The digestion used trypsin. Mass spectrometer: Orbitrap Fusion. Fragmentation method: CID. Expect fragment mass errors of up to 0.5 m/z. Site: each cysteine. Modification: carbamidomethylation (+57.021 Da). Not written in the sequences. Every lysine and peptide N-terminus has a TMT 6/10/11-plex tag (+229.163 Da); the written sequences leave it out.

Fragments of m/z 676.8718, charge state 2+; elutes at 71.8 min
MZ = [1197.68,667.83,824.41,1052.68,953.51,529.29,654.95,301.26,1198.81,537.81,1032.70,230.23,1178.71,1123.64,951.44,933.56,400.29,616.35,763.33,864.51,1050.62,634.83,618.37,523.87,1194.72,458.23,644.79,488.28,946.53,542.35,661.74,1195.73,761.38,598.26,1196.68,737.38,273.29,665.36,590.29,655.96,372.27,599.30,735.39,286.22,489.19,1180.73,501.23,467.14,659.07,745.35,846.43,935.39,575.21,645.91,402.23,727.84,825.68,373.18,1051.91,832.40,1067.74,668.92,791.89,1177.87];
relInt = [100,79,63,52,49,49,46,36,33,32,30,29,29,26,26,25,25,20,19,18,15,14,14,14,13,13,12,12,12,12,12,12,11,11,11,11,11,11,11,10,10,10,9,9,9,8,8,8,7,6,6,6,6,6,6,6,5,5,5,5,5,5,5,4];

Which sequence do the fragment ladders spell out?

Precursor at m/z 676.8718 and 2+, hence neutral mass 1351.729 Da.

y series, C-terminal residue first, counted from water plus a proton (19.018):
y(n) 402.23: +383.21 = a gap that this step does not resolve
y(n) 590.29: +188.06 = a gap, perhaps G + M, or S + T
y(n) 737.38: +147.09 = F
y(n) 824.41: +87.03 = S
y(n) 953.51: +129.10 = E
y(n) 1052.68: +99.17 = V
Difference between MH+ and the last y ion: 300.06 = A with the terminal +229.16

Stepping through the b ions from the N-terminus, beginning from a proton (1.007):
b1 301.26: +300.25 = A with the terminal +229.16
b2 400.29: +99.03 = V
b3 529.29: +129.00 = E
b4 616.35: +87.06 = S
b5 763.33: +146.98 = F
b6 864.51: +101.18 = T
b7 951.44: +86.93 = S
b8 1050.62: +99.18 = V
b9 1178.71: +128.09 = Q
The gap from the last b ion to the whole peptide (MH+, less water) is 156.02, which corresponds to R

The matching peptide is AVESFTSVQR; 1351.730 Da is its calculated mass.

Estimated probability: 99%
Assignments: {"273.29": "a1", "286.22": "y2-NH3", "301.26": "b1", "372.27": "a2", "400.29": "b2", "402.23": "y3", "501.23": "a3", "529.29": "b3", "590.29": "y5", "616.35": "b4", "667.83": "p-H2O^2", "737.38": "y6", "745.35": "b5-H2O", "763.33": "b5", "824.41": "y7", "846.43": "b6-H2O", "864.51": "b6", "933.56": "b7-H2O", "935.39": "y8-H2O", "951.44": "b7", "953.51": "y8", "1050.62": "b8", "1052.68": "y9", "1178.71": "b9"}